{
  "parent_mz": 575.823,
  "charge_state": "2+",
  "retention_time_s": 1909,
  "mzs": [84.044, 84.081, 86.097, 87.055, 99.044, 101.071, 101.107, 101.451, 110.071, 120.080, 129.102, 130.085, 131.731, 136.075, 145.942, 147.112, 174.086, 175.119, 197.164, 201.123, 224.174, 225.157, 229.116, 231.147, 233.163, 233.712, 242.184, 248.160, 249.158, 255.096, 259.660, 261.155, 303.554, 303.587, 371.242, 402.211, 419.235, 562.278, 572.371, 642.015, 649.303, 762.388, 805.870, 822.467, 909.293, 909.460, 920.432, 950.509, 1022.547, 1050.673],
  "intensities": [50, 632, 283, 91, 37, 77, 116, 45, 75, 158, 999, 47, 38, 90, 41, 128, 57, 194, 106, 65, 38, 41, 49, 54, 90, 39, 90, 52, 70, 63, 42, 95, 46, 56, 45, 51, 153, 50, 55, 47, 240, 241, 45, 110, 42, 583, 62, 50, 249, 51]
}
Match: KLFLSC[+71.0371]NVR
Certainty: near certain
Modifications: propionamide on C6
Explained intensity: 49%
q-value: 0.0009
Organism: Bos taurus
Neutral mass: 1149.631 Da
Interpreted peaks: 175.119 = y1, 562.278 = y4, 649.303 = y5, 762.388 = y6, 909.460 = y7, 1022.547 = y8, 242.184 = b2, 224.174 = b2-H2O, 225.157 = b2-NH3, 371.242 = b3-H2O, 101.107 = a1, 84.081 = Imm-K-NH3, 86.097 = Imm-L/I, 87.055 = Imm-N, 120.080 = Imm-F

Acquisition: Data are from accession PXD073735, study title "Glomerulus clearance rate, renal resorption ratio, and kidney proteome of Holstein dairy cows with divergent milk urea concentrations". The sample is from Bos taurus. Conditions of this sample: strain: German Holstein; material: kidney cortex and medulla; medium: total mixed ration, 15% crude protein. Digestion enzyme: trypsin. Mass spectrometer used: Q Exactive HF.